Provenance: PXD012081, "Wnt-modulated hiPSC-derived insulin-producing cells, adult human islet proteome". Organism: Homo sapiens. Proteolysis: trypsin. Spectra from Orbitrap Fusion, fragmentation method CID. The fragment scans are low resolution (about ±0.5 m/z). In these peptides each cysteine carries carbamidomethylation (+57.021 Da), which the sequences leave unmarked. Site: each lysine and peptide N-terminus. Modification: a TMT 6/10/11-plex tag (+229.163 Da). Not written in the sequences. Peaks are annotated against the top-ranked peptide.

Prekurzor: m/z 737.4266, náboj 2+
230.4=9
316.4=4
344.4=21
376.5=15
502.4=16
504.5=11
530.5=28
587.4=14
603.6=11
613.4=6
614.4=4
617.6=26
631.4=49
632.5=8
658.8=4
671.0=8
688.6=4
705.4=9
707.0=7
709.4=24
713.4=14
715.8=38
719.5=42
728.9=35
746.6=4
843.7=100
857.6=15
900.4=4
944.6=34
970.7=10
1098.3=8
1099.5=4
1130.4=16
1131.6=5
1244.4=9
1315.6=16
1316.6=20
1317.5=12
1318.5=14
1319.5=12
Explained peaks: 376.5: y1 +K; 504.5: y2 +Q; 617.6: y3 +L; 746.6: y4 +E; 843.7: y5 +P; 944.6: y6 +T; 344.4: b1 +N; 530.5: b2 +W; 631.4: b3 +T; 857.6: b5 +PE; 970.7: b6 +L; 613.4: b3-H2O; 316.4: a1; 502.4: a2; 603.6: a3; 632.5: b3 13C
Sequence: NWTPELQK
Est. probability: 99%
PTMs: only the fixed ones | Error: -0.4 ppm | Observed mass: 1472.839 Da | Order not shown by the fragments: none